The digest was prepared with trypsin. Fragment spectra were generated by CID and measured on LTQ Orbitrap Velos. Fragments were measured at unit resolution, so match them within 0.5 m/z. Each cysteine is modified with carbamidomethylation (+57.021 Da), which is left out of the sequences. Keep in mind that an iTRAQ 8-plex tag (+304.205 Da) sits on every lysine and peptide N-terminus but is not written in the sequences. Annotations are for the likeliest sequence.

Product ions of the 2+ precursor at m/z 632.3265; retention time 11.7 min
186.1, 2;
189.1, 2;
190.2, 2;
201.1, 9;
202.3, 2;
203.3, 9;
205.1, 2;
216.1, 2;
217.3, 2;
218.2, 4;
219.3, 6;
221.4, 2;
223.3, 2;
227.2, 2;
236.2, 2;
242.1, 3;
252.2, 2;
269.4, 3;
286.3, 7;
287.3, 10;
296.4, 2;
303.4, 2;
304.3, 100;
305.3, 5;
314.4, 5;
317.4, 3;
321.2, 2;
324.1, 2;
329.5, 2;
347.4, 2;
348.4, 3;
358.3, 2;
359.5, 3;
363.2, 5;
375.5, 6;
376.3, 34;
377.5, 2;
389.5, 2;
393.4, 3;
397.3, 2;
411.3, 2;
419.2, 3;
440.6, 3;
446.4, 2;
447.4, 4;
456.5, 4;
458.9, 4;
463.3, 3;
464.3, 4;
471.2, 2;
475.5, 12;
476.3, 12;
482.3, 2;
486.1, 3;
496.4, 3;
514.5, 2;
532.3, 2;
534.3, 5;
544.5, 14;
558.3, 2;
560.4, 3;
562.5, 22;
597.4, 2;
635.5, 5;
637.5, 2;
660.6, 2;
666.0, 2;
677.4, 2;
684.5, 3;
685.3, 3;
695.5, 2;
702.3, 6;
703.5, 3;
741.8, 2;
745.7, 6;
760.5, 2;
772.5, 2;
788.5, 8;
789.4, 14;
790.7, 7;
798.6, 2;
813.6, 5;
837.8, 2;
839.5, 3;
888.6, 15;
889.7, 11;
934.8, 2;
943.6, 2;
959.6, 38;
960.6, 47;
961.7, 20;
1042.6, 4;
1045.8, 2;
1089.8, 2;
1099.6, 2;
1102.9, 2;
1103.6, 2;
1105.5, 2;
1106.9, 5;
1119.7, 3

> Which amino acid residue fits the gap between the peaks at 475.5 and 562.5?
Delta = 87.0; match: serine (S) (residue mass 87.0).

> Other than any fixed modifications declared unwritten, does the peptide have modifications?
No, nothing to report.

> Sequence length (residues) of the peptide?
It has 9 residues.

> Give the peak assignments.
m/z 304.3: y2
m/z 476.3: y4
m/z 702.3: y6
m/z 789.4: y7
m/z 888.6: y8
m/z 376.3: b1
m/z 475.5: b2
m/z 562.5: b3
m/z 788.5: b5
m/z 960.6: b7
m/z 286.3: y2-18
m/z 287.3: y2-17
m/z 772.5: y7-17
m/z 544.5: b3-18
m/z 348.4: a1
m/z 447.4: a2
m/z 377.5: b1 isotope
m/z 703.5: y6 isotope
m/z 961.7: b7 isotope

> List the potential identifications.
1. AVSPEGDER	very strong

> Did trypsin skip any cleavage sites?
No missed sites.

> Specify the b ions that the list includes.
b1, b2, b3, b5 and b7.

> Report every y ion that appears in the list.
y2, y4, y6, y7 and y8.